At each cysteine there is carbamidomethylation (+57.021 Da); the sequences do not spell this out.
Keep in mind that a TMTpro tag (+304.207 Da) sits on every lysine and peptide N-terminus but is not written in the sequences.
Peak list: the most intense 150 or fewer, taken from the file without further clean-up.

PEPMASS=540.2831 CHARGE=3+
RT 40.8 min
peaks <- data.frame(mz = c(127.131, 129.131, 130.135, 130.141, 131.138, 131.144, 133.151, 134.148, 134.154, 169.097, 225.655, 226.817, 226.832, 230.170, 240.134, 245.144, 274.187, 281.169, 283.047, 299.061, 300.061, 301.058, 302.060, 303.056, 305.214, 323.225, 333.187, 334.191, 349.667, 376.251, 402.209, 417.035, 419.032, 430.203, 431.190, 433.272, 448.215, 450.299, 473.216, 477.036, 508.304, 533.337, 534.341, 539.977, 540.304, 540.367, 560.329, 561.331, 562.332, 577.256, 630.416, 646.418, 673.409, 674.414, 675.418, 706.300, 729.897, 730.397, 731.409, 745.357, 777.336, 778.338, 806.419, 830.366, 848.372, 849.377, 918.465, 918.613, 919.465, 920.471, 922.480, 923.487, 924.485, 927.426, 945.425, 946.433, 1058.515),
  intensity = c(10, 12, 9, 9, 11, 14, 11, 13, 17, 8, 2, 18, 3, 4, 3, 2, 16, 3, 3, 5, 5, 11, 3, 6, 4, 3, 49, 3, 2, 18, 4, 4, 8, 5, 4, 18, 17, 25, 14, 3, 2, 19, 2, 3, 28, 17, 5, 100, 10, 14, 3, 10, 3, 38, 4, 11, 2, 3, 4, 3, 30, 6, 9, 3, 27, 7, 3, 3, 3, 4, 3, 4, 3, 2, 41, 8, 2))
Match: AGQLPAAEEN[Deamidated]GTR, probability 99%
Formula: C61[13C]7H112N18[15N]2O25; Calculated mass: 1617.8283 Da; Precursor mass error: -0.5 ppm; Intensity explained: 71%; Source protein: Metallo-beta-lactamase superfamily protein (Bd1301, Q6MNF6); Protein positions: 266-278; Taxon: Bdellovibrio bacteriovorus; Precursor neutral mass: 1617.827 Da; Residues whose order the peaks leave open: G11-R13
Ions assigned: 127.131 -> reporter, 129.131 -> reporter, 130.135 -> reporter, 130.141 -> reporter, 131.138 -> reporter, 131.144 -> reporter, 133.151 -> reporter, 134.148 -> reporter, 134.154 -> reporter, 169.097 -> internal-PA, 240.134 -> internal-PAA, 305.214 -> tag ion, 333.187 -> y3, 334.191 -> y3 M+1, 376.251 -> b1, 430.203 -> y4-H2O, 431.190 -> y4-NH3, 433.272 -> b2, 448.215 -> y4, 473.216 -> y9++, 533.337 -> a3, 534.341 -> a3 M+1, 561.331 -> b3, 562.332 -> b3 M+1, 577.256 -> y5, 646.418 -> a4, 674.414 -> b4, 675.418 -> b4 M+1, 706.300 -> y6, 777.336 -> y7, 778.338 -> y7 M+1, 830.366 -> y8-H2O, 848.372 -> y8, 849.377 -> y8 M+1, 945.425 -> y9, 946.433 -> y9 M+1, 1058.515 -> y10

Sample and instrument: The proteins had been digested by trypsin. Recorded on Orbitrap Fusion Lumos.